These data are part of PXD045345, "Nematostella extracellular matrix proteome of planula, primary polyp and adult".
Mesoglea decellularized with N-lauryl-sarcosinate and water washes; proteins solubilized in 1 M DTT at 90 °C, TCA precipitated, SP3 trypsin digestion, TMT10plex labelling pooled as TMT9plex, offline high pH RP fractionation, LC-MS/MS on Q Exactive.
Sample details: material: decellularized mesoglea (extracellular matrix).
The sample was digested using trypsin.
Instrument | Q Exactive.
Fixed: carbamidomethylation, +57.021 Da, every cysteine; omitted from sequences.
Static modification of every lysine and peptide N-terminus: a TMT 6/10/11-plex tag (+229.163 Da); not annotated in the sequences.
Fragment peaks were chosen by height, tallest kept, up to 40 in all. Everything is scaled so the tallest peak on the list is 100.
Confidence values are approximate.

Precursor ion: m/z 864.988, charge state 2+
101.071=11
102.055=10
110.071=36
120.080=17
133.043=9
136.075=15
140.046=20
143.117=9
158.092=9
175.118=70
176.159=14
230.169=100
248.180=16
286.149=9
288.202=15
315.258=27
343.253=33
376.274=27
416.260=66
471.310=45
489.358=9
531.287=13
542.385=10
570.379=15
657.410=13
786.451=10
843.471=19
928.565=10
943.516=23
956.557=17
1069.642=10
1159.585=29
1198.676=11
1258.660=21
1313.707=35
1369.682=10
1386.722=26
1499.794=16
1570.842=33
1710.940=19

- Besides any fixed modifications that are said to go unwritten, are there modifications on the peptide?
  Nope.

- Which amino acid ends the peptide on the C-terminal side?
  That is arginine (R).

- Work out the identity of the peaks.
  y1 +R at 175.118, y3 +IQ at 416.260, y4 +D at 531.287, y8 at 943.516, y10 +SE at 1159.585, y11 +V at 1258.660, y12 +Q at 1386.722, b1 +L at 343.253, b2 +Q at 471.310, b3 +V at 570.379, b4 +S at 657.410, b5 +E at 786.451, b6 +G at 843.471, b7 +L at 956.557, b8 +L at 1069.642, b9 +E at 1198.676, b10 +D at 1313.707, y1-NH3 at 158.092, y2-NH3 at 286.149, y12-NH3 at 1369.682, a1 at 315.258, a3 at 542.385, a7 at 928.565, Imm-Q at 101.071, Imm-E at 102.055, tag ion at 230.169

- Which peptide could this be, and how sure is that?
  LQVSEGLLEDIQR
ID confidence: confident, 99%

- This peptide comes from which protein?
  Dynein heavy chain (NEMVEDRAFT_v1g79732, A7RG12), residues 1191 to 1203.

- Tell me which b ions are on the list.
  b1, b2, b3, b4, b5, b6, b7, b8, b9 and b10.